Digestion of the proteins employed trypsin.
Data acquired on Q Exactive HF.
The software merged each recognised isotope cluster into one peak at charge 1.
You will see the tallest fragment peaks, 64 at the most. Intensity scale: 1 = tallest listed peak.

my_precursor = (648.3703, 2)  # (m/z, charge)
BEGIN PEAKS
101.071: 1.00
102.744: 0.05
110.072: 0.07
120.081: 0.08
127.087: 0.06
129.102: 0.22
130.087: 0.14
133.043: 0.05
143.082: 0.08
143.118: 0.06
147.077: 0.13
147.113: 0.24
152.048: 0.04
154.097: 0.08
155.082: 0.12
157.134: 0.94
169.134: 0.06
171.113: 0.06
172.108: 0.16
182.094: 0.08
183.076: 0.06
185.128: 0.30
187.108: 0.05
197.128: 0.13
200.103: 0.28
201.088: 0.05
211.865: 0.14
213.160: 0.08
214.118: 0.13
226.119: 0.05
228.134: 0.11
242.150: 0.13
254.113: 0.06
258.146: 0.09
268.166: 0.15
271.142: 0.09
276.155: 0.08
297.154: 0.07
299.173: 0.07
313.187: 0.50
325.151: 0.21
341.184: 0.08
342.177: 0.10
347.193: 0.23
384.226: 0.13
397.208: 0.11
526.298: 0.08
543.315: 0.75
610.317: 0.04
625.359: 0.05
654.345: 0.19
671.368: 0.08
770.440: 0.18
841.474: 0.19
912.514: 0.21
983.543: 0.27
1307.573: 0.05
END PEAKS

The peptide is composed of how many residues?
13 residues long.

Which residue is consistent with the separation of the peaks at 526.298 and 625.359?
The interval measures 99.061 and matches valine (V), residue mass 99.068.

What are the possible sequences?
AIQAAAVQPVAEK
Confidence in the match: 0.99

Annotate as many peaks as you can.
101.071 is immonium Q | 129.102 is y1-H2O | 130.087 is y1-NH3 | 143.082 is int(AA) | 143.118 is int(AV-CO) | 147.113 is y1 | 157.134 is a2 | 169.134 is int(PV-CO) | 171.113 is int(AV) | 172.108 is int(QA-CO) | 183.076 is int(AE-H2O) | 185.128 is b2 | 197.128 is int(PV) | 200.103 is int(QA) | 201.088 is int(AE) | 214.118 is int(AAA) | 226.119 is int(QP) | 228.134 is int(VQ) | 242.150 is int(IQ) | 258.146 is y2-H2O | 268.166 is int(PVA) | 271.142 is int(QAA) | 276.155 is y2 | 299.173 is int(AVQ) | 313.187 is b3 | 342.177 is int(QAAA) | 347.193 is y3 | 384.226 is b4 | 397.208 is int(PVAE) | 526.298 is b6 | 543.315 is y5 | 625.359 is b7 | 654.345 is y6-NH3 | 671.368 is y6 | 770.440 is y7 | 841.474 is y8 | 912.514 is y9 | 983.543 is y10

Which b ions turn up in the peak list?
b2, b3, b4, b6 and b7.

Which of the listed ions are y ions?
y1, y2, y3, y5, y6, y7, y8, y9 and y10.

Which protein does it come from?
Phasin (phaP1, Q0KBV4), residues 66 to 78.